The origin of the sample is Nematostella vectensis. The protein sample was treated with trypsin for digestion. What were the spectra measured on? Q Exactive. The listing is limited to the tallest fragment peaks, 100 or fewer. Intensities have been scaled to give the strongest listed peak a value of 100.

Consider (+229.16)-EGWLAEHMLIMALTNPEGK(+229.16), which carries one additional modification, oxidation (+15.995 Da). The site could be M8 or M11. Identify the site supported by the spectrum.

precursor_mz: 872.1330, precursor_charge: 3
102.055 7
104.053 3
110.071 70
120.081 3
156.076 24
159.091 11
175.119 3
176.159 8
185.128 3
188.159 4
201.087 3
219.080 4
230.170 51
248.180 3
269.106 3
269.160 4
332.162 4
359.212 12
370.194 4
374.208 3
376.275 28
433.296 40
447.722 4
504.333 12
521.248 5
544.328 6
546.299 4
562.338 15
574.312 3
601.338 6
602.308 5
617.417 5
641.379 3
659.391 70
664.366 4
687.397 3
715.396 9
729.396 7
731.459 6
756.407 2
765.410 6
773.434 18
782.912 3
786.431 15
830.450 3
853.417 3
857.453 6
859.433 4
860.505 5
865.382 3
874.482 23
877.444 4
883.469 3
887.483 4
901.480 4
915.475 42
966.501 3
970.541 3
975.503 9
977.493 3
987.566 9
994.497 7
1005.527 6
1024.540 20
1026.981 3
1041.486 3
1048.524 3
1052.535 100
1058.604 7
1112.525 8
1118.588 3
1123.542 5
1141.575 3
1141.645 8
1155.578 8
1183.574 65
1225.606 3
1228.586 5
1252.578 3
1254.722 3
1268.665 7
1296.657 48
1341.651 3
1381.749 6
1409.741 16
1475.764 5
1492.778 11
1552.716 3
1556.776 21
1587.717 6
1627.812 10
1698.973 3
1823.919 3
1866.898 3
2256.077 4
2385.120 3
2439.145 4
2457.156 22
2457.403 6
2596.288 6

Fits M11, not M8: b_8 at 1183.574, b_9 at 1296.657 and b_10 at 1409.741. Answer: M11 ((+229.16)-EGWLAEHMLIM(+15.99)ALTNPEGK(+229.16)).

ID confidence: near certain
Interpreted peaks:
| m/z | ion |
|---|---|
| 102.055 | immonium E |
| 104.053 | immonium M |
| 110.071 | immonium H |
| 159.091 | immonium W |
| 185.128 | internal-LA |
| 201.087 | internal-AE |
| 219.080 | internal-M(+15.99)A |
| 230.170 | whole tag |
| 269.106 | internal-HM |
| 332.162 | internal-IM(+15.99)A |
| 359.212 | b_1 |
| 374.208 | internal-LIM(+15.99) |
| 376.275 | y_1 |
| 433.296 | y_2 |
| 544.328 | y_3-H2O |
| 562.338 | y_3 |
| 574.312 | a_3 |
| 602.308 | b_3 |
| 641.379 | y_4-H2O |
| 659.391 | y_4 |
| 687.397 | a_4 |
| 715.396 | b_4 |
| 756.407 | y_5-NH3 |
| 773.434 | y_5 |
| 786.431 | b_5 |
| 857.453 | y_6-NH3 |
| 874.482 | y_6 |
| 887.483 | a_6 |
| 915.475 | b_6 |
| 970.541 | y_7-NH3 |
| 987.566 | y_7 |
| 1024.540 | a_7 |
| 1052.535 | b_7 |
| 1058.604 | y_8 |
| 1141.645 | y_9-CH4SO |
| 1155.578 | a_8 |
| 1183.574 | b_8 |
| 1254.722 | y_10-CH4SO |
| 1268.665 | a_9 |
| 1296.657 | b_9 |
| 1381.749 | a_10 |
| 1409.741 | b_10 |
| 1492.778 | b_11-CH4SO |
| 1556.776 | b_11 |
| 1627.812 | b_12 |
| 1823.919 | b_14-H2O |